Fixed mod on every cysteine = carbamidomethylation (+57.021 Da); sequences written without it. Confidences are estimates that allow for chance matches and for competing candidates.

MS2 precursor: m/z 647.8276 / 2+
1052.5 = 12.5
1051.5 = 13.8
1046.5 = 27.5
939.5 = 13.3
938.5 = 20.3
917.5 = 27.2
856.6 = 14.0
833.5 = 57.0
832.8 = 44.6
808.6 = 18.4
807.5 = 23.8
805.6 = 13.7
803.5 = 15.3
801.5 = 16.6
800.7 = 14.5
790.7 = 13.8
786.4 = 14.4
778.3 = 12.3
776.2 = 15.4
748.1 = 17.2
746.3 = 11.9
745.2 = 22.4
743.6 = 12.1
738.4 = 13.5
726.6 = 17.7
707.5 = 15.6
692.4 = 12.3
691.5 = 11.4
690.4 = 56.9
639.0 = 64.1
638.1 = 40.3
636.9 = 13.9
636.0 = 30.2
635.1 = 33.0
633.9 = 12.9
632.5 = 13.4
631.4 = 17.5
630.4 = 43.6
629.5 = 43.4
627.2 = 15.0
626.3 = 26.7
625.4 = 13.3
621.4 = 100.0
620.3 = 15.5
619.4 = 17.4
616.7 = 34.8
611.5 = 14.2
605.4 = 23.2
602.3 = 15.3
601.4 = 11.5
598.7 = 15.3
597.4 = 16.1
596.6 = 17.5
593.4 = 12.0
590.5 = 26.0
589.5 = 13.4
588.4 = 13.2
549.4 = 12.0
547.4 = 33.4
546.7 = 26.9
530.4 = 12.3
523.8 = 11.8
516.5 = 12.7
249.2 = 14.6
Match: TFENICELLR (very high)
Modified residues: only the fixed ones; Molecular formula: C56H91N15O18S; Monoisotopic mass: 1293.6387 Da; Cleavages seen: 5 of 9; Neutral mass: 1293.641 Da
Fragment assignments:
p-H2O 2+ 639.0
y5 690.4
y8 1046.5
y7 917.5
b5 605.4
y6 803.5
b2 249.2
y4 530.4
y8 2+ 523.8
y5 M+1 691.5

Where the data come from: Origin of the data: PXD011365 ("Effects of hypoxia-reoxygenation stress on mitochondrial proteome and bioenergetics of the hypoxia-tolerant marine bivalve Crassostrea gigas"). The sample is from Magallana gigas. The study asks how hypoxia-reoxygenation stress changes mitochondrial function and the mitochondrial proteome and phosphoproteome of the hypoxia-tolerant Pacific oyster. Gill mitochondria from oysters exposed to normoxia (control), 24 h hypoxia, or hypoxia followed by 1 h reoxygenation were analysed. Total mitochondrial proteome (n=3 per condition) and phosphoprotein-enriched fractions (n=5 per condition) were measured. Sample details: material: gill mitochondria; extract: phosphoprotein-enriched mitochondrial proteins. Enzyme: trypsin. Fragmented using CID. Low-resolution MS/MS; allow 0.5 m/z on fragment masses.